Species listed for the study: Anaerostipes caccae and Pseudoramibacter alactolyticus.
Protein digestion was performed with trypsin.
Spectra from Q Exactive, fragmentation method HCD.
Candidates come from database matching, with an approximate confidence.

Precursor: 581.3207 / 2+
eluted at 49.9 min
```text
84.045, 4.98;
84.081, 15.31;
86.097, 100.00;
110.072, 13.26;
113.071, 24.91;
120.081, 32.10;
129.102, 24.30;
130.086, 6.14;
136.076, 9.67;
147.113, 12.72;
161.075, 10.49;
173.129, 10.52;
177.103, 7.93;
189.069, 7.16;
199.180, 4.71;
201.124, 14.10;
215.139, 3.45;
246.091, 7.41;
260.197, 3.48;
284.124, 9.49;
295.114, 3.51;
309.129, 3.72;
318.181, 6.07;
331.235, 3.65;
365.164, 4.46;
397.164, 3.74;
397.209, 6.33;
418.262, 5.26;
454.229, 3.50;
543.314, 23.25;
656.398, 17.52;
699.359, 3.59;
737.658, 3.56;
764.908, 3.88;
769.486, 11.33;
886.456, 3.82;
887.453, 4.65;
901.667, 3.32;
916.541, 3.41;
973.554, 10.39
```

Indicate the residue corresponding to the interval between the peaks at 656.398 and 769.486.
Spacing 113.088 -> leucine or isoleucine (L/I), residue mass 113.084.

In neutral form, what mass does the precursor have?
Taking the proton mass 1.00728 off the m/z and then multiplying by 2 gives 1160.627 Da.

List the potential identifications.
- GMGFILPDALK [99%]

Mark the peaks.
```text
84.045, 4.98 [?];
84.081, 15.31 [immonium K-NH3];
86.097, 100.00 [immonium L/I];
110.072, 13.26 [?];
113.071, 24.91 [?];
120.081, 32.10 [immonium F];
129.102, 24.30 [y1-H2O];
130.086, 6.14 [y1-NH3];
136.076, 9.67 [?];
147.113, 12.72 [y1];
161.075, 10.49 [a2];
173.129, 10.52 [?];
177.103, 7.93 [?];
189.069, 7.16 [b2];
199.180, 4.71 [?];
201.124, 14.10 [?];
215.139, 3.45 [?];
246.091, 7.41 [b3];
260.197, 3.48 [y2];
284.124, 9.49 [int PDA];
295.114, 3.51 [?];
309.129, 3.72 [?];
318.181, 6.07 [int GFI];
331.235, 3.65 [y3];
365.164, 4.46 [?];
397.164, 3.74 [?];
397.209, 6.33 [int LPDA];
418.262, 5.26 [?];
454.229, 3.50 [?];
543.314, 23.25 [y5];
656.398, 17.52 [y6];
699.359, 3.59 [?];
737.658, 3.56 [?];
764.908, 3.88 [?];
769.486, 11.33 [y7];
886.456, 3.82 [?];
887.453, 4.65 [?];
901.667, 3.32 [?];
916.541, 3.41 [?];
973.554, 10.39 [?]
```

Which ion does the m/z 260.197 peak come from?
That peak, m/z 260.197, is y2: the last 2 residues (LK), charge 1+.

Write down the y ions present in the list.
y1, y2, y3, y5, y6 and y7.

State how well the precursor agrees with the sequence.
The calculated value is m/z 581.3205, and the resulting error is +0.4 ppm.